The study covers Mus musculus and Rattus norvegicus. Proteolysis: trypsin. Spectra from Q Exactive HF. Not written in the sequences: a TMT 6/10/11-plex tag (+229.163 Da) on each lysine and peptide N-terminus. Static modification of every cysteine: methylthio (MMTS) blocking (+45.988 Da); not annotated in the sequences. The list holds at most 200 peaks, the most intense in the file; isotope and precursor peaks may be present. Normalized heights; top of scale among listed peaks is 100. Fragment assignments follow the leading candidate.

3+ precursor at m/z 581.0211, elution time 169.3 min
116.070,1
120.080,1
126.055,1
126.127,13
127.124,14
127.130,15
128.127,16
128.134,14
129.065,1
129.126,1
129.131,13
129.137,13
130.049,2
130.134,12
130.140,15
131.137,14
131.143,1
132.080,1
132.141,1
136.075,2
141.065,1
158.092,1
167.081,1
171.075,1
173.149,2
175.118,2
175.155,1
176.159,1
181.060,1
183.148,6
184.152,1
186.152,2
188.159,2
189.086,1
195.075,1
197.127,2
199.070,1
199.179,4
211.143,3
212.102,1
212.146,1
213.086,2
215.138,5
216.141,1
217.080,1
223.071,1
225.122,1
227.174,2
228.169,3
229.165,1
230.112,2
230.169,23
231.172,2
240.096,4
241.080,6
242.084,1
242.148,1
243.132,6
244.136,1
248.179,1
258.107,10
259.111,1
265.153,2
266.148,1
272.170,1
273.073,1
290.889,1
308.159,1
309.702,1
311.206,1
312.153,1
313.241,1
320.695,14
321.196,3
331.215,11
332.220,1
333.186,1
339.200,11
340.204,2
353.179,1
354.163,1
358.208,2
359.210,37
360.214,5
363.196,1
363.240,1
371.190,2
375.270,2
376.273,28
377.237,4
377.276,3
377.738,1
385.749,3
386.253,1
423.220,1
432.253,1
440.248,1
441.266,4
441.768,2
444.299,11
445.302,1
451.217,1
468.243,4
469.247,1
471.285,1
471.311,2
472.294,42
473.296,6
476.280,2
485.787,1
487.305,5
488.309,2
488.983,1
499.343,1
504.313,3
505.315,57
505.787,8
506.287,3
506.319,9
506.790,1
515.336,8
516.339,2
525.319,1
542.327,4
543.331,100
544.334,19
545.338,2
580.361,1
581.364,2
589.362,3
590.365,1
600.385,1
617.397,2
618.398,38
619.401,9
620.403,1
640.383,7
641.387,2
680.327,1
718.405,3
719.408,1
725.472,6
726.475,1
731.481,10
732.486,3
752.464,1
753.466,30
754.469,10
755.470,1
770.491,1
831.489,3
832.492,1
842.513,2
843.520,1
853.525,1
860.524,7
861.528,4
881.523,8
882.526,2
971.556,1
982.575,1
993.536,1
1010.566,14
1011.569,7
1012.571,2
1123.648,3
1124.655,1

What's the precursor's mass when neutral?
1740.041 Da, calculated as (m/z − 1.00728) × 3.

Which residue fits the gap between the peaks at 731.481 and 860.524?
Observed difference: 129.043. Matching residue: glutamate (E). Residue mass: 129.043.

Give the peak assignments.
- 376.273: y1
- 505.315: y2
- 618.398: y3
- 309.702: y3^2
- 731.481: y4
- 860.524: y5
- 359.210: b1
- 472.294: b2
- 543.331: b3
- 640.383: b4
- 753.466: b5
- 881.523: b6
- 1010.566: b7
- 1123.648: b8
- 487.305: y2-18
- 600.385: y3-18
- 842.513: y5-18
- 971.556: y6-17
- 485.787: y6-18^2
- 542.327: y7-18^2
- 525.319: b3-18
- 993.536: b7-17
- 331.215: a1
- 444.299: a2
- 515.336: a3
- 725.472: a5
- 853.525: a6
- 982.575: a7
- 183.148: int(PL-28)
- 199.179: int(LI-28)
- 211.143: int(PL)
- 215.138: int(EL-28)
- 225.122: int(EL-18)
- 227.174: int(LI)
- 230.112: int(QE-28)
- 240.096: int(QE-18)
- 242.148: int(LQ)
- 243.132: int(EL)
- 258.107: int(QE)
- 339.200: int(PLQ)
- 353.179: int(LQE-18)
- 371.190: int(LQE)
- 468.243: int(PLQE)
- 230.169: whole tag
- 126.127: tag reporter
- 127.124: tag reporter
- 127.130: tag reporter
- 128.127: tag reporter
- 128.134: tag reporter
- 129.126: tag reporter
- 129.131: tag reporter
- 129.137: tag reporter
- 130.134: tag reporter
- 130.140: tag reporter
- 131.137: tag reporter
- 131.143: tag reporter
- 132.141: tag reporter 13C
- 184.152: int(PL-28) 13C
- 212.146: int(PL) 13C
- 216.141: int(EL-28) 13C
- 231.172: whole tag 13C
- 244.136: int(EL) 13C
- 259.111: int(QE) 13C
- 332.220: a1 13C
- 340.204: int(PLQ) 13C
- 360.214: b1 13C
- 377.276: y1 13C
- 445.302: a2 13C
- 469.247: int(PLQE) 13C
- 473.296: b2 13C
- 488.309: y2-18 13C
- 506.319: y2 13C
- 516.339: a3 13C
- 544.334: b3 13C
- 545.338: b3 13C2
- 619.401: y3 13C
- 620.403: y3 13C2
- 641.387: b4 13C
- 726.475: a5 13C
- 732.486: y4 13C
- 754.469: b5 13C
- 755.470: b5 13C2
- 843.520: y5-18 13C
- 861.528: y5 13C
- 882.526: b6 13C
- 1011.569: b7 13C
- 1012.571: b7 13C2
- 1124.655: b8 13C

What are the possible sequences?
{"ELAPLQELIEK": "near certain, 99%"}

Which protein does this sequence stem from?
MOB kinase activator 1A (Mob1a, Q921Y0, Mus musculus), residues 200 to 210; the same sequence is also encoded elsewhere (other genes: 5).